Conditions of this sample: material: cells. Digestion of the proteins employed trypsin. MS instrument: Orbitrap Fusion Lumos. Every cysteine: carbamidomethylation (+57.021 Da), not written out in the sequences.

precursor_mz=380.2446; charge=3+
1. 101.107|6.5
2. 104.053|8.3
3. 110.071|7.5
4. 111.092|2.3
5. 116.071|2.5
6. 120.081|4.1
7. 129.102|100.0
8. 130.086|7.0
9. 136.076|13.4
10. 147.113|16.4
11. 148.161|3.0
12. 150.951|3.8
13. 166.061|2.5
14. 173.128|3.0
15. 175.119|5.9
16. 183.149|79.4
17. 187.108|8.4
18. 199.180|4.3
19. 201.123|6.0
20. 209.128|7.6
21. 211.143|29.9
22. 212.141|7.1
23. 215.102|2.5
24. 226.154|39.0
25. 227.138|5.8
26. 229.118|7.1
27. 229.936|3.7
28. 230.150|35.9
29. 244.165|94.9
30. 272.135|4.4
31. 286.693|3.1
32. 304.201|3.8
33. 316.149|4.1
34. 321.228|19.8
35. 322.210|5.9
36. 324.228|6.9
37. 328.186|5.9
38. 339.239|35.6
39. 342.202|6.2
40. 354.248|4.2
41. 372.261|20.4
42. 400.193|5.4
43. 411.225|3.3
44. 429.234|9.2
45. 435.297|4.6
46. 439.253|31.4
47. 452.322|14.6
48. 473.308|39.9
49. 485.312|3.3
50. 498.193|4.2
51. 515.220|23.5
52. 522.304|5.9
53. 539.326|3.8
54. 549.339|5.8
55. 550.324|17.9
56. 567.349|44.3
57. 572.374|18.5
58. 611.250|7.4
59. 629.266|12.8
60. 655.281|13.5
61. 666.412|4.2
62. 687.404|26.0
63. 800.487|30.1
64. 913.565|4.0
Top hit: KPILDVTKPK - 99%
Formula: C53H95N13O14
Matched intensity: 84%
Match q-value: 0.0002
Precursor neutral mass: 1137.712 Da
Fragment matches: 147.113 = y1, 244.165 = y2, 372.261 = y3, 473.308 = y4, 572.374 = y5, 286.693 = y5(2+), 687.404 = y6, 800.487 = y7, 913.565 = y8, 226.154 = b2, 339.239 = b3, 452.322 = b4, 567.349 = b5, 666.412 = b6, 129.102 = y1-H2O, 130.086 = y1-NH3, 227.138 = y2-NH3, 354.248 = y3-H2O, 209.128 = b2-NH3, 321.228 = b3-H2O, 322.210 = b3-NH3, 435.297 = b4-NH3, 549.339 = b5-H2O, 550.324 = b5-NH3, 101.107 = a1, 173.128 = internal VT-CO, 183.149 = internal PI-CO, 187.108 = internal DV-CO, 201.123 = internal VT, 211.143 = internal PI, 212.141 = internal TK-H2O, 215.102 = internal DV, 229.118 = internal LD, 230.150 = internal TK, 316.149 = internal DVT, 324.228 = internal PIL, 328.186 = internal LDV, 342.202 = internal ILD, 429.234 = internal LDVT, 439.253 = internal PILD